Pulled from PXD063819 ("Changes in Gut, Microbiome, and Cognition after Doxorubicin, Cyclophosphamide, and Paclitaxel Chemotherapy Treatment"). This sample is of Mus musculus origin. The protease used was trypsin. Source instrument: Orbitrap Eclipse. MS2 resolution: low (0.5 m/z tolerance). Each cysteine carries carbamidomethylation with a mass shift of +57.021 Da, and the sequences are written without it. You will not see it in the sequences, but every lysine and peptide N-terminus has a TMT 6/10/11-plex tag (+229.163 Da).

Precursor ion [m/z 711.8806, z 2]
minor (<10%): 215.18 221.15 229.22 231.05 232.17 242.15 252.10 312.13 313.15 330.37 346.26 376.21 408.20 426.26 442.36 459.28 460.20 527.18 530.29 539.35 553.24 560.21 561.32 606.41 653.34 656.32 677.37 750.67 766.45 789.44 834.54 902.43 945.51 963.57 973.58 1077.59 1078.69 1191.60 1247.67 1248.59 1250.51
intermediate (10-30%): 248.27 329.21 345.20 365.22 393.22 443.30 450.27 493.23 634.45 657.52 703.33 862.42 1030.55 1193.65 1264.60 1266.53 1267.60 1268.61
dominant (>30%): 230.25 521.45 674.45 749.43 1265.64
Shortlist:
#1 YGALDLTNNGR | firm, 99%
Theoretical neutral mass: 1421.7466 Da; Precursor error: +0.0 ppm; Share of listed intensity explained: 48%; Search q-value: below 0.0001; Protein match: Apolipoprotein B-100 (Apob, E9Q414); Position in protein: 1803-1813; Order not fixed by the main ion series: none
Ion assignments: 215.18 y2-NH3, 232.17 y2, 329.21 y3-NH3, 365.22 a1, 393.22 b1, 450.27 b2, 493.23 a3, 521.45 b3, 561.32 y5, 606.41 a4, 634.45 b4, 656.32 y6-H2O, 674.45 y6, 749.43 b5, 789.44 y7, 834.54 a6, 862.42 b6, 902.43 y8, 945.51 b7-H2O, 963.57 b7, 973.58 y9, 1030.55 y10, 1077.59 b8, 1191.60 b9, 1248.59 b10